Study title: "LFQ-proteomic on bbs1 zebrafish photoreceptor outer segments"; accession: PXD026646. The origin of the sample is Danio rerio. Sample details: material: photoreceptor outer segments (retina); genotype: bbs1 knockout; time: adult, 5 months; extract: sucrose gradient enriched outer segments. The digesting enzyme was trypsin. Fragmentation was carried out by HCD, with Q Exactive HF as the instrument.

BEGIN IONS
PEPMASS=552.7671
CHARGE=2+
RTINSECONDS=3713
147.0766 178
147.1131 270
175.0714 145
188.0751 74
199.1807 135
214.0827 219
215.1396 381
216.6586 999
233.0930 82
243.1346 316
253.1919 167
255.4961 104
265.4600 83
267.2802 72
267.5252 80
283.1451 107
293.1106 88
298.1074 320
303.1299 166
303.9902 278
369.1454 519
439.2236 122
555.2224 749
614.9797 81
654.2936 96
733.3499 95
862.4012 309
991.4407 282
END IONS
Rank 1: IEEFFYEK [almost certain, 99%]
PTMs: none | Intensity explained: 27% | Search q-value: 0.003 | Species: Danio rerio | Observed mass: 1103.520 Da
Interpreted peaks:
| m/z | ion |
|---|---|
| 147.1131 | y1 |
| 215.1396 | a2 |
| 243.1346 | b2 |
| 439.2236 | y3 |
| 733.3499 | y5 |
| 862.4012 | y6 |
| 991.4407 | y7 |